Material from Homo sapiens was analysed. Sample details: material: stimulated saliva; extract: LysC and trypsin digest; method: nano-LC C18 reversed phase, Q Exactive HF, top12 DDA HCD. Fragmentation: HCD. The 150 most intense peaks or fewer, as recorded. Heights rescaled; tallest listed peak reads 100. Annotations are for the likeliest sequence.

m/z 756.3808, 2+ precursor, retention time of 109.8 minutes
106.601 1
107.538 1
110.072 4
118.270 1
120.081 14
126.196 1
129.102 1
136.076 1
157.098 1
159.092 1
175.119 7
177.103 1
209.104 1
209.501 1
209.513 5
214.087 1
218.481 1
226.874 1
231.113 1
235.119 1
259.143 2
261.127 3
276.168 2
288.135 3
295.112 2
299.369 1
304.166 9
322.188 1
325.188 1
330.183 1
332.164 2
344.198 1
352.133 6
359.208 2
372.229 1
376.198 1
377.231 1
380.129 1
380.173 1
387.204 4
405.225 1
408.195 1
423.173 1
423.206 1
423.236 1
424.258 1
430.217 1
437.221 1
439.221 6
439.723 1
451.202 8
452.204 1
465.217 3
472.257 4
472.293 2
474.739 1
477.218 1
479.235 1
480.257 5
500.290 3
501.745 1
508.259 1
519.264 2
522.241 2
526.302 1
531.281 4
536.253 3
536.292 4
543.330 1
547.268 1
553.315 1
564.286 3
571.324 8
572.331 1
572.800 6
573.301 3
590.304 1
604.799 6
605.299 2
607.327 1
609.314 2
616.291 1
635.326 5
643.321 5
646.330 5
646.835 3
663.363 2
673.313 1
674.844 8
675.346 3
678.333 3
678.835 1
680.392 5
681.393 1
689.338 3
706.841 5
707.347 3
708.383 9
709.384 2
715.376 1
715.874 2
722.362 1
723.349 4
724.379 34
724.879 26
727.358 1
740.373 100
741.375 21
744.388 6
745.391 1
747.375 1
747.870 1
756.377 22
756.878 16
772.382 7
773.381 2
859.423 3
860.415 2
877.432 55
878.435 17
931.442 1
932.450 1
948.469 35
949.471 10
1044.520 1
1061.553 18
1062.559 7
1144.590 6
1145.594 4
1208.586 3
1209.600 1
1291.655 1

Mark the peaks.
175.119 [y1+], 276.168 [y2+], 423.236 [y3+], 480.257 [y4+], 643.321 [y5+], 740.373 [y6+], 877.432 [y7+], 439.221 [y7++], 948.469 [y8+], 474.739 [y8++], 1061.553 [y9+], 531.281 [y9++], 1208.586 [y10+], 604.799 [y10++], 678.333 [y11++], 706.841 [y12++], 157.098 [b2+], 304.166 [b3+], 451.202 [b4+], 564.286 [b5+], 635.326 [b6+], 772.382 [b7+], 259.143 [y2-NH3+], 405.225 [y3-H2O+], 722.362 [y6-H2O+], 723.349 [y6-NH3+], 859.423 [y7-H2O+], 430.217 [y7-H2O++], 931.442 [y8-NH3+], 1044.520 [y9-NH3+], 1144.590 [y10-CH4SO+], 572.800 [y10-CH4SO++], 1291.655 [y11-CH4SO+], 646.330 [y11-CH4SO++], 674.844 [y12-CH4SO++], 387.204 [b4-CH4SO+], 500.290 [b5-CH4SO+], 571.324 [b6-CH4SO+], 708.383 [b7-CH4SO+], 536.253 [b10-H2O++], 129.102 [a2+], 423.206 [a4+], 536.292 [a5+], 607.327 [a6+], 744.388 [a7+], 724.379 [precursor-CH4SO++], 747.375 [precursor-H2O++], 747.870 [precursor-NH3++], 756.377 [precursor++], 209.104 [internal-AH], 235.119 [internal-HP], 261.127 [internal-M(ox)L], 295.112 [internal-FM(ox)], 322.188 [internal-LAH], 332.164 [internal-M(ox)LA], 352.133 [internal-GFM(ox)], 408.195 [internal-FM(ox)L], 465.217 [internal-GFM(ox)L], 479.235 [internal-FM(ox)LA], 110.072 [immonium H], 120.081 [immonium F], 136.076 [immonium Y], 439.723 [y7++ 13C], 452.204 [b4+ 13C], 572.331 [b6-CH4SO+ 13C], 573.301 [y10-CH4SO++ 13C], 605.299 [y10++ 13C], 646.835 [y11-CH4SO++ 13C], 675.346 [y12-CH4SO++ 13C], 678.835 [y11++ 13C], 707.347 [y12++ 13C], 709.384 [b7-CH4SO+ 13C], 724.879 [precursor-CH4SO++ 13C], 741.375 [y6+ 13C], 745.391 [a7+ 13C], 756.878 [precursor++ 13C], 773.381 [b7+ 13C], 878.435 [y7+ 13C], 932.450 [y8-NH3+ 13C], 949.471 [y8+ 13C], 1062.559 [y9+ 13C], 1145.594 [y10-CH4SO+ 13C], 1209.600 [y10+ 13C]

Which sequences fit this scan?
#1 VGFM(ox)LAHPYGFTR - 0.99

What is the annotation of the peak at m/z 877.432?
It is y7+ at m/z 877.432: the last 7 residues (HPYGFTR), charge 1+.

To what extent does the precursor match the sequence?
The mass error is +5.2 ppm, as the calculated m/z is 756.3768.

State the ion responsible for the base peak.
The peak at m/z 740.373 belongs to y6+, i.e. the last 6 residues (PYGFTR), charge 1+.